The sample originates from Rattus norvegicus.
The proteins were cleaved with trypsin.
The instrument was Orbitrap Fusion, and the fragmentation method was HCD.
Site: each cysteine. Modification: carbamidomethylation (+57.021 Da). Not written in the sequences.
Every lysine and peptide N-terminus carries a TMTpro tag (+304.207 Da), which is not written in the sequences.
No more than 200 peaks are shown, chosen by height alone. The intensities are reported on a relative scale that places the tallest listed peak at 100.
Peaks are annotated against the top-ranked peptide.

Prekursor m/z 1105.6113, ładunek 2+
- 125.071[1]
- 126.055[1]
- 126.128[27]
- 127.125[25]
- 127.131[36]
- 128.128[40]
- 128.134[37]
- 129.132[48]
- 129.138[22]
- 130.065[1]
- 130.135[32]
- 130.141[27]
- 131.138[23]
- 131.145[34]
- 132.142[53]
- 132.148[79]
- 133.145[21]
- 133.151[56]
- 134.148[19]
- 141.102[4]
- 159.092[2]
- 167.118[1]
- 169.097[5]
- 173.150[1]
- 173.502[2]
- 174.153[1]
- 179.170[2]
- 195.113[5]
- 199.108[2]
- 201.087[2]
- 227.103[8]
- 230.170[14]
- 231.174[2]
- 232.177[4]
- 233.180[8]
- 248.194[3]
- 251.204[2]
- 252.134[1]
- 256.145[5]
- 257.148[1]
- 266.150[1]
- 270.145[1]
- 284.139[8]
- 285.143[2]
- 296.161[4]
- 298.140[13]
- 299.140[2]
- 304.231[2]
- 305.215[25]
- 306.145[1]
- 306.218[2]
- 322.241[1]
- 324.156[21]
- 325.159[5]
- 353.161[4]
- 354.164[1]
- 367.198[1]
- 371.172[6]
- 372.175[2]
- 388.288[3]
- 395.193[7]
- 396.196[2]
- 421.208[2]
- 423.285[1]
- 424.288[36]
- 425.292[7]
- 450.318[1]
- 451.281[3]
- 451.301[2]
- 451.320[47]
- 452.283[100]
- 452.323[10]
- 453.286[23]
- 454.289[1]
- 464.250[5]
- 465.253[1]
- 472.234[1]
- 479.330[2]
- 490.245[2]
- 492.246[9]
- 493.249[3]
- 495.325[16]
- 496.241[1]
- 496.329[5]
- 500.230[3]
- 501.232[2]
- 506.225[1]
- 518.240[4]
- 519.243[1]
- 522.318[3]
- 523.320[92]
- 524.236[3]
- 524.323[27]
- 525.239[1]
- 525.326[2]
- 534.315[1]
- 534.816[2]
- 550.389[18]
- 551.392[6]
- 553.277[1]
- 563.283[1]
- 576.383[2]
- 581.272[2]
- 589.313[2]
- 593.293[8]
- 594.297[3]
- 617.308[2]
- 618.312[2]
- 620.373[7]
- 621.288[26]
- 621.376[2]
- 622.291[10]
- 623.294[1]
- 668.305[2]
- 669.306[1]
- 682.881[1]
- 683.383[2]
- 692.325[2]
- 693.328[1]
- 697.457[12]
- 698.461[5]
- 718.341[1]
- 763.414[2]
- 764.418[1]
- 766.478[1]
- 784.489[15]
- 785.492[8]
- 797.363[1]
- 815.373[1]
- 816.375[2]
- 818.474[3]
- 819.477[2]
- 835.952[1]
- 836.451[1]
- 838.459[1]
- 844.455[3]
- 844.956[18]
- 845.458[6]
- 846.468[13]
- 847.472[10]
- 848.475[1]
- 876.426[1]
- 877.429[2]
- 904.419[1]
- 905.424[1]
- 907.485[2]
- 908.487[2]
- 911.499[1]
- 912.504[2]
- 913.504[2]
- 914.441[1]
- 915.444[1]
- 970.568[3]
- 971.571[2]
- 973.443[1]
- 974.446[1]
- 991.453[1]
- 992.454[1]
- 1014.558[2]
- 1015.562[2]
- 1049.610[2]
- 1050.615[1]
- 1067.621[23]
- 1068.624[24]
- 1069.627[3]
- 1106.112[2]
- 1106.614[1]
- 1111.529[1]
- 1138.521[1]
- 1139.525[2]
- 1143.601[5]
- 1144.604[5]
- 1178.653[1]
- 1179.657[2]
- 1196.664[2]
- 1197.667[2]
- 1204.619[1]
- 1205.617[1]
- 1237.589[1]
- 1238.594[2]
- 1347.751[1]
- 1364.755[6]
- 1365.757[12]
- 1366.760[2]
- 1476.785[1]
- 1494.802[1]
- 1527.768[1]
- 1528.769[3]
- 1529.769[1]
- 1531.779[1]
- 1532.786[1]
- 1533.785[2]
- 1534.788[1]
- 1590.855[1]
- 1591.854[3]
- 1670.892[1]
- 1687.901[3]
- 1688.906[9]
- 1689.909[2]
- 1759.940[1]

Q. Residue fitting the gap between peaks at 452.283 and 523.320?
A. The gap equals 71.037 and corresponds to alanine (A), which has a residue mass of 71.037.

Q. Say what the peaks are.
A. 126.128 (tag reporter) | 127.125 (tag reporter) | 127.131 (tag reporter) | 128.128 (tag reporter) | 128.134 (tag reporter) | 129.132 (tag reporter) | 129.138 (tag reporter) | 130.135 (tag reporter) | 130.141 (tag reporter) | 131.138 (tag reporter) | 131.145 (tag reporter) | 132.142 (tag reporter) | 132.148 (tag reporter) | 133.145 (tag reporter) | 133.151 (tag reporter) | 134.148 (tag reporter) | 141.102 (internal-AP-CO) | 159.092 (Imm-W) | 167.118 (internal-PP-CO) | 169.097 (internal-AP) | 195.113 (internal-PP) | 199.108 (internal-PE-CO) | 201.087 (internal-AE) | 227.103 (internal-PE) | 256.145 (internal-PW-CO) | 257.148 (internal-PW-CO 13C) | 266.150 (internal-APP) | 284.139 (internal-PW) | 285.143 (internal-PW 13C) | 298.140 (internal-EPA) | 299.140 (internal-EPA 13C) | 305.215 (intact tag) | 306.145 (internal-PPE-H2O) | 306.218 (intact tag 13C) | 324.156 (internal-PPE) | 325.159 (internal-PPE 13C) | 353.161 (internal-PWS-H2O) | 354.164 (internal-PWS-H2O 13C) | 371.172 (internal-PWS) | 372.175 (internal-PWS 13C) | 395.193 (internal-APPE) | 396.196 (internal-APPE 13C) | 421.208 (internal-PPEP) | 424.288 (a(1)) | 425.292 (a(1) 13C) | 451.320 (y(1)) | 452.283 (b(1)) | 452.323 (y(1) 13C) | 453.286 (b(1) 13C) | 454.289 (b(1) 13C2) | 492.246 (internal-PPEPA) | 493.249 (internal-PPEPA 13C) | 495.325 (a(2)) | 496.329 (a(2) 13C) | 518.240 (internal-PWSF) | 519.243 (internal-PWSF 13C) | 523.320 (b(2)) | 524.236 (internal-PEPAE) | 524.323 (b(2) 13C) | 525.239 (internal-PEPAE 13C) | 525.326 (b(2) 13C2) | 550.389 (y(2)) | 551.392 (y(2) 13C) | 581.272 (internal-PAEPW) | 617.308 (internal-PWSFV) | 620.373 (b(3)) | 621.288 (internal-PPEPAE) | 621.376 (b(3) 13C) | 622.291 (internal-PPEPAE 13C) | 623.294 (internal-PPEPAE 13C2) | 668.305 (internal-PAEPWS) | 669.306 (internal-PAEPWS 13C) | 682.881 (y(9)++) | 697.457 (y(3)) | 698.461 (y(3) 13C) | 766.478 (y(4)-H2O) | 784.489 (y(4)) | 785.492 (y(4) 13C) | 818.474 (a(5)) | 819.477 (a(5) 13C) | 844.455 (y(12)++) | 846.468 (b(5)) | 847.472 (b(5) 13C) | 848.475 (b(5) 13C2) | 970.568 (y(5)) | 971.571 (y(5) 13C) | 1014.558 (b(7)) | 1015.562 (b(7) 13C) | 1049.610 (y(6)-H2O) | 1050.615 (y(6)-H2O 13C) | 1067.621 (y(6)) | 1068.624 (y(6) 13C) | 1069.627 (y(6) 13C2) | 1143.601 (b(8)) | 1144.604 (b(8) 13C) | 1178.653 (y(7)-H2O) | 1179.657 (y(7)-H2O 13C) | 1196.664 (y(7)) | 1197.667 (y(7) 13C) | 1364.755 (y(9)) | 1590.855 (y(11)) | 1687.901 (y(12))

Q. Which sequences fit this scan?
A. FAPPEPAEPWSFVK
Confidence in the match: high, 99%

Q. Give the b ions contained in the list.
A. b1, b2, b3, b5, b7 and b8.

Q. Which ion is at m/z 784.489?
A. The peak at m/z 784.489 is the ion y(4), which here means the last 4 residues (SFVK), charge 1+.

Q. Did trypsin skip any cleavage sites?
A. None were missed.